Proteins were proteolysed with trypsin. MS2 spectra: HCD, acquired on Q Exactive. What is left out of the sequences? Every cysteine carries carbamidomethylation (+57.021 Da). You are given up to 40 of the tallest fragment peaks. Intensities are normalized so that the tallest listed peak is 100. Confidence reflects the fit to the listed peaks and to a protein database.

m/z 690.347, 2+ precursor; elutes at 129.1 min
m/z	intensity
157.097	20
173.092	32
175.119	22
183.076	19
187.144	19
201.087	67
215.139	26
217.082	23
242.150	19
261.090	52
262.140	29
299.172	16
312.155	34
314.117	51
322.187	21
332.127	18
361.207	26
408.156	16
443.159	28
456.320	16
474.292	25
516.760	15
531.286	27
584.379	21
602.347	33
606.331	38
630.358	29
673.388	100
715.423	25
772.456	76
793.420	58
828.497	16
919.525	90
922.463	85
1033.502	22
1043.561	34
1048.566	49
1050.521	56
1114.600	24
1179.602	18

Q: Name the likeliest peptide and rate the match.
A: EAMEFVAQIVDK [99%]

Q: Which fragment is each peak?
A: 262.140 (y2); 361.207 (y3); 474.292 (y4); 602.347 (y5); 673.388 (y6); 772.456 (y7); 919.525 (y8); 1048.566 (y9); 1179.602 (y10); 201.087 (b2); 332.127 (b3); 183.076 (b2-H2O); 314.117 (b3-H2O); 443.159 (b4-H2O); 173.092 (a2); 242.150 (internal QI); 261.090 (internal ME); 299.172 (internal VAQ); 408.156 (internal MEF)